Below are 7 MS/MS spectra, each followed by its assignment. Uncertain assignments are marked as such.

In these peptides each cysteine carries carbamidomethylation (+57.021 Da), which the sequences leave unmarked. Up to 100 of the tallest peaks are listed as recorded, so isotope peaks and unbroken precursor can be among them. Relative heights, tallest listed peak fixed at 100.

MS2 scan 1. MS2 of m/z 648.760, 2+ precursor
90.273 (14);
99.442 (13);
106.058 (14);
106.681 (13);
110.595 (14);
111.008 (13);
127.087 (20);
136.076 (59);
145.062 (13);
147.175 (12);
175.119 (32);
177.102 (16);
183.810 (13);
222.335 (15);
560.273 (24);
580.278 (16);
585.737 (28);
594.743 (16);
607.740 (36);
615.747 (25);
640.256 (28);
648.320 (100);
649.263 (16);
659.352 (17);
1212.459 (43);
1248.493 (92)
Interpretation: unidentified

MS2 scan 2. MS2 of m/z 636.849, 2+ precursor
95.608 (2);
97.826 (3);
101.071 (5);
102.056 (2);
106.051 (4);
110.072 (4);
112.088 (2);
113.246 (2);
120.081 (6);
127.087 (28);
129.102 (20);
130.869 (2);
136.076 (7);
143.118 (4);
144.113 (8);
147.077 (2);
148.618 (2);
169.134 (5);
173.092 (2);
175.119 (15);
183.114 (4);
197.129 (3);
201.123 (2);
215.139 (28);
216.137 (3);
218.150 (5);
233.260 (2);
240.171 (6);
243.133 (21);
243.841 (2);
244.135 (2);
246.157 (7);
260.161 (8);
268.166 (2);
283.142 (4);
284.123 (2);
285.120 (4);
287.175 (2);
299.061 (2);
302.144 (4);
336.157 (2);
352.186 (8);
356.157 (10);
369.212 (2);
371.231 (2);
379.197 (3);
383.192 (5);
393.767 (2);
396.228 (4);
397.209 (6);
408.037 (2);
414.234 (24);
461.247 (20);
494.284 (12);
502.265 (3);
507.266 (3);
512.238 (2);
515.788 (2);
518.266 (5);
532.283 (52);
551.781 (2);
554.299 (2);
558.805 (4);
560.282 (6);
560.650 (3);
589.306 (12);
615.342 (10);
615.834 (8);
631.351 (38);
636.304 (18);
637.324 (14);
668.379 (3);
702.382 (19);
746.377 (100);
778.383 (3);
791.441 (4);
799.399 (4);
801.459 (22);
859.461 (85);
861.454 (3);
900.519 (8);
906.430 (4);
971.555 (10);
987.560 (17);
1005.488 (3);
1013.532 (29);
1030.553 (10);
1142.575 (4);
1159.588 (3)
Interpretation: IETQINTLNAR
Estimated confidence: 0.25
Identified fragments:
m/z 1013.532: y9-NH3
m/z 215.139: a2
m/z 801.459: y7
m/z 243.133: b2
m/z 175.119: y1
m/z 1030.553: y9
m/z 246.157: y2
m/z 101.071: immonium Q
m/z 1142.575: y10-NH3
m/z 507.266: y9-NH3²⁺
m/z 1159.588: y10
m/z 515.788: y9²⁺
m/z 102.056: immonium E
m/z 112.088: immonium R-NH3
m/z 244.135: b2 isotope

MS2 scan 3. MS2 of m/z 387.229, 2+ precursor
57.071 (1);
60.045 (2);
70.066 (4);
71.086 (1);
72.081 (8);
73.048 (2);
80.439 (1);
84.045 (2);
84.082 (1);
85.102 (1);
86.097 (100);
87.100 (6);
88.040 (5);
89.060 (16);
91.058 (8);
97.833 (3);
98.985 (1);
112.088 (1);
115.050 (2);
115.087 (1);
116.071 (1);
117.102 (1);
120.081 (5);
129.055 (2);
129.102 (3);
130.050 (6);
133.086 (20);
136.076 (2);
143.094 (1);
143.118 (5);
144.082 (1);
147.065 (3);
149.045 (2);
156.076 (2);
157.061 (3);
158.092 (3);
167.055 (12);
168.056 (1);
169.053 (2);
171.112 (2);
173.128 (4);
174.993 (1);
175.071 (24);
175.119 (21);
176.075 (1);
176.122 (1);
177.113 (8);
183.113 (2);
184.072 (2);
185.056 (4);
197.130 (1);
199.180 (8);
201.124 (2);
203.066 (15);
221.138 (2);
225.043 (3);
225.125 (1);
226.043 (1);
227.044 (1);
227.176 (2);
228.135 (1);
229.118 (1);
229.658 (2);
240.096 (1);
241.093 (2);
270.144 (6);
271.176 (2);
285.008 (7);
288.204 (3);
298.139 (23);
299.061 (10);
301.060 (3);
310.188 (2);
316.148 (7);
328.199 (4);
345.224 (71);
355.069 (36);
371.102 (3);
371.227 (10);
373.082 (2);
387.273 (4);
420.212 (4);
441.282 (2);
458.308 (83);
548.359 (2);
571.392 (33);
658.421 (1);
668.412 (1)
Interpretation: DSLIGLR
Estimated confidence: 0.95
Calculated monoisotopic mass: 772.4443 Da
Identified fragments:
m/z 86.097: immonium L/I
m/z 458.308: y4
m/z 345.224: y3
m/z 571.392: y5
m/z 175.071: a2
m/z 298.139: b3-H2O
m/z 175.119: y1
m/z 203.066: b2
m/z 371.227: int(SLIG)
m/z 199.180: int(LI-CO)
m/z 316.148: b3
m/z 87.100: immonium L/I isotope
m/z 143.118: int(IG-CO)
m/z 88.040: a1
m/z 173.128: int(SL-CO)
m/z 185.056: b2-H2O
m/z 328.199: y3-NH3
m/z 288.204: y2
m/z 158.092: y1-NH3
m/z 227.176: int(LI)
m/z 229.658: y4²⁺
m/z 201.124: int(SL)
m/z 271.176: y2-NH3
m/z 171.112: int(IG)
m/z 60.045: immonium S
m/z 441.282: y4-NH3
m/z 183.113: int(SL-H2O)
m/z 658.421: y6
m/z 176.075: a2 isotope
m/z 176.122: y1 isotope
m/z 112.088: immonium R-NH3

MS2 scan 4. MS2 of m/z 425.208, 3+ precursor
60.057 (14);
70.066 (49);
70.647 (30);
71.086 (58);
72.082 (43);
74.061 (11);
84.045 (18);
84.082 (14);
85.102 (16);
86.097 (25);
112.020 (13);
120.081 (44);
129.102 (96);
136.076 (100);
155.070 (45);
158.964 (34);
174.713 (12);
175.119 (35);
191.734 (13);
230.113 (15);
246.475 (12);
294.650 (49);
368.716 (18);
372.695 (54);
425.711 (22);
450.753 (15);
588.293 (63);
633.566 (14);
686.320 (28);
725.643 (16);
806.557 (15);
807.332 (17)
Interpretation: none found

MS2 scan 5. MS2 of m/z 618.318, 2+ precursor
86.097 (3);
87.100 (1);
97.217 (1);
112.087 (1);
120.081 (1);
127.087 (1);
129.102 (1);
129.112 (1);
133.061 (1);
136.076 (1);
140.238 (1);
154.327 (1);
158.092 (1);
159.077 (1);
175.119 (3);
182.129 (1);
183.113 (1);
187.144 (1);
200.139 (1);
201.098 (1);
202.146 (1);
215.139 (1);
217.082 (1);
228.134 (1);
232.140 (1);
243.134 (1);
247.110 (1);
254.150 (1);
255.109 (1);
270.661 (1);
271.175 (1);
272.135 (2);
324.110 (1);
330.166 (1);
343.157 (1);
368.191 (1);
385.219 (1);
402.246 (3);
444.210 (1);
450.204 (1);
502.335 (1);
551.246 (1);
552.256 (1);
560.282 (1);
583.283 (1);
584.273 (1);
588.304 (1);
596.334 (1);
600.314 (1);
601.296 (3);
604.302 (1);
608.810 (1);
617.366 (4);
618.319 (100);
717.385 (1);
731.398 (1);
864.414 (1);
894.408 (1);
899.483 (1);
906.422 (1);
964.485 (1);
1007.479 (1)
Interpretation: unknown

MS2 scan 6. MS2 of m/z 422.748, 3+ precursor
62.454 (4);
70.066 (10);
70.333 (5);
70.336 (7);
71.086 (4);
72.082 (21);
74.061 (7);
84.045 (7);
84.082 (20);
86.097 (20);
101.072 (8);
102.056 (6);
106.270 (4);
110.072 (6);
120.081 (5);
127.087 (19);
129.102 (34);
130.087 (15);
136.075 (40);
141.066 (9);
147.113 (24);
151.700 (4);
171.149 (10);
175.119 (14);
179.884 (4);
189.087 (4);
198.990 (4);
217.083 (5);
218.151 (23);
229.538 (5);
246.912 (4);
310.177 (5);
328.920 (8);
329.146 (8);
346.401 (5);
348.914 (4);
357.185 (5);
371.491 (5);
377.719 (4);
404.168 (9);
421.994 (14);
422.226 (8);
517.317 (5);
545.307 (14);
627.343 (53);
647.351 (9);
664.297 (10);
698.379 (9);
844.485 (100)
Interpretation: none found

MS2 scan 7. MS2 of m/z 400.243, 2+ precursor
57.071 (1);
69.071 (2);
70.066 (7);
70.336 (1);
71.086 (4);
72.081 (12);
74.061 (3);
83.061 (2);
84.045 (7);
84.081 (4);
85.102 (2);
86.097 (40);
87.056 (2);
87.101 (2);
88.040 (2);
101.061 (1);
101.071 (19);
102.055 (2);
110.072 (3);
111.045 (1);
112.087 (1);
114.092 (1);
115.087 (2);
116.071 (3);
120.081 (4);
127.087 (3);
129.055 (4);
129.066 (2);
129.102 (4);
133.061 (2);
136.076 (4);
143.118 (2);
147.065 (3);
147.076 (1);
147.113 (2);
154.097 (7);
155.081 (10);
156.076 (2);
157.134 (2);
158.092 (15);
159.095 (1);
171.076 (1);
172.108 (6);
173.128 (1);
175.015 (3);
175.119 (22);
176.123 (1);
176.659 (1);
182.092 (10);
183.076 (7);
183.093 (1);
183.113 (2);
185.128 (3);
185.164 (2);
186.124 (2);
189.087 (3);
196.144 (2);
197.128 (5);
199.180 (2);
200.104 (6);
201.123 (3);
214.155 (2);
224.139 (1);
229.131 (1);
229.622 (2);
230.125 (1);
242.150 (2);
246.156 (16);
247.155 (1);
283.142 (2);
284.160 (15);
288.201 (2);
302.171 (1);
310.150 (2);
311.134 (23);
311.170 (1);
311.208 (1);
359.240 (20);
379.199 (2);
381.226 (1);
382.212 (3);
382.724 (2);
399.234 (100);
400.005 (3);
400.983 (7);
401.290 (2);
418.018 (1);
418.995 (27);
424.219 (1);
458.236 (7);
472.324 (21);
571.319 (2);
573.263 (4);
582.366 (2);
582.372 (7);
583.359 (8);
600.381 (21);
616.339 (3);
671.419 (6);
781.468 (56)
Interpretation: QAQLLAR
Estimated confidence: 0.50
Alternatives: QAQIIAR - 0.50
I/L variants: identical fragment masses.
Identified fragments for the first candidate:
m/z 86.097: immonium L/I
m/z 311.134: b3-NH3
m/z 175.119: y1
m/z 472.324: y4
m/z 600.381: y5
m/z 359.240: y3
m/z 101.071: a1
m/z 246.156: y2
m/z 158.092: y1-NH3
m/z 182.092: b2-H2O
m/z 583.359: y5-NH3
m/z 84.045: immonium Q-NH3
m/z 183.076: b2-NH3
m/z 200.104: b2
m/z 671.419: y6
m/z 172.108: a2
m/z 185.128: int(LA)
m/z 157.134: int(LA-CO)
m/z 310.150: b3-H2O
m/z 87.101: immonium L/I isotope
m/z 214.155: int(QL-CO)
m/z 242.150: int(QL)
m/z 112.087: immonium R-NH3
m/z 229.131: y2-NH3
m/z 176.123: y1 isotope
m/z 424.219: b4-NH3
m/z 159.095: y1-NH3 isotope

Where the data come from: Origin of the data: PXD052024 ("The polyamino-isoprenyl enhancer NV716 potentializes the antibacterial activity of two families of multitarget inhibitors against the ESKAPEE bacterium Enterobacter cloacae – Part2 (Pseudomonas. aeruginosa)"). The biological material was derived from Pseudomonas aeruginosa BWHPSA046. Proteolytic enzyme: trypsin. The measurements were made on Q Exactive Plus. Fragments with a clear isotope pattern were recalculated as singly charged ions.